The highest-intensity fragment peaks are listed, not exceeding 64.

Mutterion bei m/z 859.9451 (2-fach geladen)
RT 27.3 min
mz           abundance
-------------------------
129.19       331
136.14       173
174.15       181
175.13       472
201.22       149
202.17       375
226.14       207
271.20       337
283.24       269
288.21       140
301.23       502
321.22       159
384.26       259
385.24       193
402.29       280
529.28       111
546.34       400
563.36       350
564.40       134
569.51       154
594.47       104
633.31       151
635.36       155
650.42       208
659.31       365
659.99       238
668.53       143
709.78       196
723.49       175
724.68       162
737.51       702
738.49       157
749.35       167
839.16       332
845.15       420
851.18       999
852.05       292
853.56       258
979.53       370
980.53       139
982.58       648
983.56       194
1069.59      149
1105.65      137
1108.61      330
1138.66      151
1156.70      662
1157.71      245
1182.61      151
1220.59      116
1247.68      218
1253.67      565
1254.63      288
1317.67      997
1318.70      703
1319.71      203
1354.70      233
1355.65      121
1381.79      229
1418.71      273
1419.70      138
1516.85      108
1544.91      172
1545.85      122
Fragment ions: 136.14: Y immonium, 175.13: y(1), 271.20: b(3), 321.22: y(2)-NH3, 384.26: b(4), 563.36: y(4), 564.40: y(4) iso1, 594.47: b(6)-NH3, 633.31: y(5)-NH3, 650.42: y(5), 668.53: y(11)²⁺, 723.49: b(7)-NH3, 737.51: y(6), 738.49: y(6) iso1, 851.18: precursor-H2O²⁺, 853.56: b(8), 979.53: y(8), 980.53: y(8) iso1, 982.58: b(9), 983.56: b(9) iso1, 1069.59: b(10), 1108.61: y(9), 1138.66: b(11)-H2O, 1156.70: b(11), 1157.71: b(11) iso1, 1247.68: y(10)-NH3, 1253.67: b(12), 1254.63: b(12) iso1, 1381.79: b(13), 1516.85: a(14), 1544.91: b(14), 1545.85: b(14) iso1
ID: AAQLAREIESSPQYR
Reliability: almost certain, 99%
Mods: none
Molecular formula: C73H119N23O25
Calculated mass: 1717.8747 Da
Explained intensity: 52%
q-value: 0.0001
From protein: Ataxin-2-like protein (ATXN2L, Q8WWM7)
Position in protein: 296-310
Species: Homo sapiens
Residues whose order the peaks leave open: A1-Q3, A5-R6

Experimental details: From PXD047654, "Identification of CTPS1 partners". The sample analysed here came from Homo sapiens. Conditions of this sample: strain: HEK293T; material: cells; extract: GFP-Trap immunoprecipitate, on-bead tryptic digest. Peptides were generated by digestion with trypsin. Fragment spectra were generated by HCD and measured on Orbitrap Fusion. MS2 resolution: low (0.5 m/z tolerance).